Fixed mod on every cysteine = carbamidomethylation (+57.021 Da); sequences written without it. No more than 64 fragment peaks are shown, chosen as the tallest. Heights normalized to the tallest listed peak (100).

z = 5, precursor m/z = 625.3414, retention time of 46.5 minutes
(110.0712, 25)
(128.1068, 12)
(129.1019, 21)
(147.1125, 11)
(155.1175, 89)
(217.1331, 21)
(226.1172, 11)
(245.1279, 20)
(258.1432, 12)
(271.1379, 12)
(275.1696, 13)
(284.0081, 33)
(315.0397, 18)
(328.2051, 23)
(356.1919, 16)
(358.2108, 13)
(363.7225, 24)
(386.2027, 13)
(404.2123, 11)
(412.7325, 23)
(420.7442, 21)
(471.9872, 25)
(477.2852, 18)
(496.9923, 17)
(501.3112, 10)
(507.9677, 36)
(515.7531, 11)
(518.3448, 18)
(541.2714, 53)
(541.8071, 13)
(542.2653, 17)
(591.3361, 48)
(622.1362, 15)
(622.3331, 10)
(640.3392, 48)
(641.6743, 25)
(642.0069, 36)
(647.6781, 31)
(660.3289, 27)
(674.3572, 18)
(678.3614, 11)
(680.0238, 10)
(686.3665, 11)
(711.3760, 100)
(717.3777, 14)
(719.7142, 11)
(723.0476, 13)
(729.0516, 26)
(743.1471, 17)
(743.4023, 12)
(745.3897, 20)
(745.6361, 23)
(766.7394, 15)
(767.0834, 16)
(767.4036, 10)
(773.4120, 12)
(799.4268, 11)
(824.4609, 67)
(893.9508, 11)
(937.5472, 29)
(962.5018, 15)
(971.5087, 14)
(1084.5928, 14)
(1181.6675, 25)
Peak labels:
- 147.1125: y1
- 275.1696: y2
- 404.2123: y3
- 541.2714: y4
- 271.1379: y4++
- 640.3392: y5
- 711.3760: y6
- 356.1919: y6++
- 824.4609: y7
- 412.7325: y7++
- 937.5472: y8
- 1181.6675: y10
- 591.3361: y10++
- 799.4268: y21+++
- 678.3614: b12++
- 971.5087: b17++
- 767.0834: b20+++
- 129.1019: y1-H2O
- 258.1432: y2-NH3
- 386.2027: y3-H2O
- 622.3331: y5-H2O
- 501.3112: b4-H2O
- 962.5018: b17-H2O++
- 128.1068: a1
- 217.1331: int(PF-CO)
- 245.1279: int(PF)
- 358.2108: int(PFL)
- 110.0712: H immonium
Sequence: (ac)-LLLHHANIESANKDELTPFLLAVHEQK (prob. 0.90)
PTMs: acetylation on the N-terminus | Protein: Putative ankyrin repeat domain-containing protein 26-like protein (ANKRD26P1, Q6NSI1) | Observed mass: 3121.671 Da | Order not fixed by the main ion series: L1-A6, N7-N12, K13-T17, P18-F19

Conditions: Organism: Homo sapiens. Protease: trypsin. Precursors were fragmented using HCD.